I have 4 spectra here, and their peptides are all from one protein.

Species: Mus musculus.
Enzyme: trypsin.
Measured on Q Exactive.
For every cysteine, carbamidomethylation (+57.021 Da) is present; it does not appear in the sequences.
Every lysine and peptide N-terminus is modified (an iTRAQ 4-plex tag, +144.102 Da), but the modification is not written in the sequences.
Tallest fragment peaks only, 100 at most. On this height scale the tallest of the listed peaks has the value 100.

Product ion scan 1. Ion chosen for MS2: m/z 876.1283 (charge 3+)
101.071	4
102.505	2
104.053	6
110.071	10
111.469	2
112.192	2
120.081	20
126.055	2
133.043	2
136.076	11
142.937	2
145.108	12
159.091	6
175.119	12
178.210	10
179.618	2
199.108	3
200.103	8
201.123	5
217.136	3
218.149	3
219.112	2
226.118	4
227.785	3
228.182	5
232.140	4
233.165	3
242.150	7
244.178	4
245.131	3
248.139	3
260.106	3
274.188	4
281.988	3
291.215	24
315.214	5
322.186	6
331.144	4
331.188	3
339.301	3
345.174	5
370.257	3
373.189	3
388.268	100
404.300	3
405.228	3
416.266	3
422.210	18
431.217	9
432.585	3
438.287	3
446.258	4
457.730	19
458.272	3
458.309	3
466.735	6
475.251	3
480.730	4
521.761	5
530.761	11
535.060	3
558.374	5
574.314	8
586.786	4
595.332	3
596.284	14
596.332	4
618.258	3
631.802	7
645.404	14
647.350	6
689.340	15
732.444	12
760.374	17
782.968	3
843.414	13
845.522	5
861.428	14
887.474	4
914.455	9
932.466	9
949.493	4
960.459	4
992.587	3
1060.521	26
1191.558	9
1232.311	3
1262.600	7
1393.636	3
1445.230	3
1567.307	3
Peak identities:
y1 291.215
y2 388.268
y4 558.374
y5 645.404
y6 732.444
y7 845.522
y8 992.587
b1 244.178
b2 315.214
b3 446.258
b4 574.314
b5 689.340
b6 760.374
b7 861.428
b8 932.466
b9 1060.521
b10 1191.558
b11 1262.600
b12 1393.636
y1-NH3 274.188
y2-H2O 370.257
b7-H2O 843.414
b8-H2O 914.455
int. AQ 200.103
int. IS 201.123
int. ML-CO 217.136
int. LQ 242.150
int. ML 245.131
int. MQ 260.106
int. AMQ 331.144
int. ISSG 345.174
int. MLQ 373.189
imm Q 101.071
imm M 104.053
imm F 120.081
whole tag 145.108
Proposed sequence: VAMQDATAQMAMLQFISSGLPK (confidence 99%)

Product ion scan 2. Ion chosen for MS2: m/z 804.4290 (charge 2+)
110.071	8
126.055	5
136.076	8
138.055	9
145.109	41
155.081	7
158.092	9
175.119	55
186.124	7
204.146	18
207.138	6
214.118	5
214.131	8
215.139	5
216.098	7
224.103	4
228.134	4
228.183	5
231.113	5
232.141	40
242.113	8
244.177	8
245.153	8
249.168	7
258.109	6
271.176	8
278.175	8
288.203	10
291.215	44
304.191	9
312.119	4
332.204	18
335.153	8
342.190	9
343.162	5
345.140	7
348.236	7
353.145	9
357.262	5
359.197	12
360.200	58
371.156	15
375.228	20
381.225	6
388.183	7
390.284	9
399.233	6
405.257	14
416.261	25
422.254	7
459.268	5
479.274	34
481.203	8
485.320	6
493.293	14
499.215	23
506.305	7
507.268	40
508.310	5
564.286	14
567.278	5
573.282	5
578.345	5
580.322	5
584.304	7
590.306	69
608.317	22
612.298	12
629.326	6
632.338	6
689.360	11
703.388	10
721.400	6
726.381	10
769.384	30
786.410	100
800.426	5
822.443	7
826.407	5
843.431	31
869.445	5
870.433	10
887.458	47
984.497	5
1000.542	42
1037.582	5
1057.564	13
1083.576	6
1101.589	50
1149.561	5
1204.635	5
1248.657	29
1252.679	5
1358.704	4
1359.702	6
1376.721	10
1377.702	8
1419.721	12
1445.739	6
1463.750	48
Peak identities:
y1 175.119
y2 288.203
y3 416.261
y5 632.338
y6 689.360
y7 786.410
y8 887.458
y9 1000.542
y10 1101.589
y11 1248.657
y12 1376.721
b1 232.141
b2 360.200
b3 507.268
b4 608.317
b5 721.400
b6 822.443
y1-NH3 158.092
y2-NH3 271.176
y3-NH3 399.233
y7-NH3 769.384
y8-H2O 869.445
y8-NH3 870.433
y10-H2O 1083.576
y12-H2O 1358.704
y12-NH3 1359.702
b2-H2O 342.190
b4-H2O 590.306
b5-H2O 703.388
a1 204.146
a2 332.204
a3 479.274
a4 580.322
int. PG 155.081
int. TI 215.139
int. PGS-H2O 224.103
int. PGS 242.113
int. EQ 258.109
int. TPGS 343.162
int. SEQ 345.140
int. PGSE 371.156
int. PGSEQ 499.215
int. PGSEQI 612.298
whole tag 145.109
Proposed sequence: SQFTITPGSEQIR (confidence 99%)

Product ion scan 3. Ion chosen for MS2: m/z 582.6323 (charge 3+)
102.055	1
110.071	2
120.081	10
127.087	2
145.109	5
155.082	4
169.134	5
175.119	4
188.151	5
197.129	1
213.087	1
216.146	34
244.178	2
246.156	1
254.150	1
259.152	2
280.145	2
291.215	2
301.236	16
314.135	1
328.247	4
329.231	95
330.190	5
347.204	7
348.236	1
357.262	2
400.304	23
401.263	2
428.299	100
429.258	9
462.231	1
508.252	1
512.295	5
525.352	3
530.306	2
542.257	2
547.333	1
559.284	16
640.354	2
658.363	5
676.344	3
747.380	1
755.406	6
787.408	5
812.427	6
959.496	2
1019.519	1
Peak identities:
y1 175.119
y2 246.156
y3 347.204
y4 462.231
y5 559.284
y5²⁺ 280.145
y7 755.406
y8 812.427
y9 959.496
b1 259.152
b2 330.190
b3 429.258
b4 530.306
b5 658.363
b6 787.408
y5-NH3 542.257
b4-H2O 512.295
b5-H2O 640.354
a3 401.263
int. GPV 254.150
int. PDT 314.135
imm E 102.055
imm F 120.081
whole tag 145.109
Proposed sequence: NAVTQEFGPVPDTAR (confidence 90%)

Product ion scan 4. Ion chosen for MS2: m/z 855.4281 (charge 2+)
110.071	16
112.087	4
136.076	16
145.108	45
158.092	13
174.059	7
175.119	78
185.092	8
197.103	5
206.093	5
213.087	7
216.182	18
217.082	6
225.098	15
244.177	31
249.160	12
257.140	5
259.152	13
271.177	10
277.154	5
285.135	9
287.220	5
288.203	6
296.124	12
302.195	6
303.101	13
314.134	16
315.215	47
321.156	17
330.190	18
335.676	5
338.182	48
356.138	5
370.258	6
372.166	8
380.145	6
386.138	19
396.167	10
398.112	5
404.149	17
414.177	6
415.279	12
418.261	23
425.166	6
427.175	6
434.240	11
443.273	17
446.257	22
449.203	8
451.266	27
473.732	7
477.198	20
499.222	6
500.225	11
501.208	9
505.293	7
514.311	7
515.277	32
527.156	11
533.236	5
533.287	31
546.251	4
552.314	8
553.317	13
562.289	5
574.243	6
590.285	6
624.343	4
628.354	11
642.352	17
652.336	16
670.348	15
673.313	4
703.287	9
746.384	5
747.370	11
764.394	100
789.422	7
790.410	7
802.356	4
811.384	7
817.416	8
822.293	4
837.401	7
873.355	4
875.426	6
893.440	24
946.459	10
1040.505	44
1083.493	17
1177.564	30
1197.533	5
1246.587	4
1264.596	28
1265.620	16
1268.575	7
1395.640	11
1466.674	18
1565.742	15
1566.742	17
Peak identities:
y1 175.119
y2 288.203
y3 451.266
y6 764.394
y7 893.440
y8 1040.505
y9 1177.564
y10 1264.596
y11 1395.640
y12 1466.674
b1 244.177
b2 315.215
b3 446.257
b4 533.287
b5 670.348
b6 817.416
b7 946.459
b7²⁺ 473.732
y1-NH3 158.092
y2-NH3 271.177
y3-NH3 434.240
y6-H2O 746.384
y6-NH3 747.370
y7-H2O 875.426
y10-H2O 1246.587
b4-H2O 515.277
b5-H2O 652.336
a1 216.182
a2 287.220
a3 418.261
a4 505.293
a5 642.352
a6 789.422
int. PS 185.092
int. SH-CO 197.103
int. SE 217.082
int. SH 225.098
int. YI-CO 249.160
int. HF-CO 257.140
int. YI 277.154
int. HF 285.135
int. EPS-H2O 296.124
int. EPS 314.134
int. MSH 356.138
int. SHF 372.166
int. SEY 380.145
int. HFE-H2O 396.167
int. HFE 414.177
int. AMSH 427.175
int. PSEY 477.198
int. SHFE 501.208
int. PSEYI 590.285
imm H 110.071
imm R-NH3 112.087
imm Y 136.076
whole tag 145.108
Proposed sequence: VAMSHFEPSEYIR (confidence 99%)

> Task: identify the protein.
Aconitate hydratase, mitochondrial (Aco2, Q99KI0).

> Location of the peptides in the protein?
VAMSHFEPSEYIR (32-44), VAMQDATAQMAMLQFISSGLPK (96-117), SQFTITPGSEQIR (412-424), NAVTQEFGPVPDTAR (634-648).

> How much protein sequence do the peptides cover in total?
63/780 residues (8%).